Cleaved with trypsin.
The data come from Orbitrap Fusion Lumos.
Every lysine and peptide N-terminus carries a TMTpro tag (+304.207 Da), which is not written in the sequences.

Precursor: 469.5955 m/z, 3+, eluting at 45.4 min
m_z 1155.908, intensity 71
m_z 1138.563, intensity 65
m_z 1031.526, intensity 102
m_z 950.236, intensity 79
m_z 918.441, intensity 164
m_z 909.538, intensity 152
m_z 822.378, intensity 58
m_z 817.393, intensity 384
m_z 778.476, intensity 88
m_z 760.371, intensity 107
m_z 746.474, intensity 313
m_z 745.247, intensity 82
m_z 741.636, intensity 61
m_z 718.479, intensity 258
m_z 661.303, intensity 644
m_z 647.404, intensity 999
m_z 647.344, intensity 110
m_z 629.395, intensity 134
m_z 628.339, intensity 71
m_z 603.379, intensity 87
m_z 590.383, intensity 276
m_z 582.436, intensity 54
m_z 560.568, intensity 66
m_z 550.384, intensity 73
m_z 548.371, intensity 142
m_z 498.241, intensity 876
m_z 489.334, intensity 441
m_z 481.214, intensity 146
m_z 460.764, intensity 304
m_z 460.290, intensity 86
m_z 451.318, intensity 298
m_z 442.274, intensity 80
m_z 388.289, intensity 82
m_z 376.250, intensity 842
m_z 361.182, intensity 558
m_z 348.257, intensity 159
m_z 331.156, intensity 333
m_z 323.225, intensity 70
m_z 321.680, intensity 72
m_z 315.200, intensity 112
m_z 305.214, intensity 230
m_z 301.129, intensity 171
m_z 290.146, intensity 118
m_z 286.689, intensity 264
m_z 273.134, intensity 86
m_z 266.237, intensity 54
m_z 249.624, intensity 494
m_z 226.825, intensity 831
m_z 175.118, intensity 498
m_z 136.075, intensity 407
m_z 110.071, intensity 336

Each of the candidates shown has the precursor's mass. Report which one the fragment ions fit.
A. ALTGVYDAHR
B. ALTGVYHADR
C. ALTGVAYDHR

B, ALTGVYHADR. Per candidate, the matched b and y ions number 15 for A, 17 for B and 12 for C.

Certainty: very strong, 99%
Assigned peaks:
m/z 175.12: y1
m/z 290.15: y2
m/z 361.18: y3
m/z 498.24: y4
m/z 249.62: y4++
m/z 661.30: y5
m/z 331.16: y5++
m/z 760.37: y6
m/z 817.39: y7
m/z 273.13: y7+++
m/z 918.44: y8
m/z 1031.53: y9
m/z 376.25: b1
m/z 489.33: b2
m/z 590.38: b3
m/z 647.40: b4
m/z 746.47: b5
m/z 909.54: b6
m/z 481.21: y4-NH3
m/z 629.40: b4-H2O
m/z 348.26: a1
m/z 718.48: a5
m/z 301.13: internal YH
m/z 110.07: imm. H
m/z 136.08: imm. Y
m/z 305.21: whole tag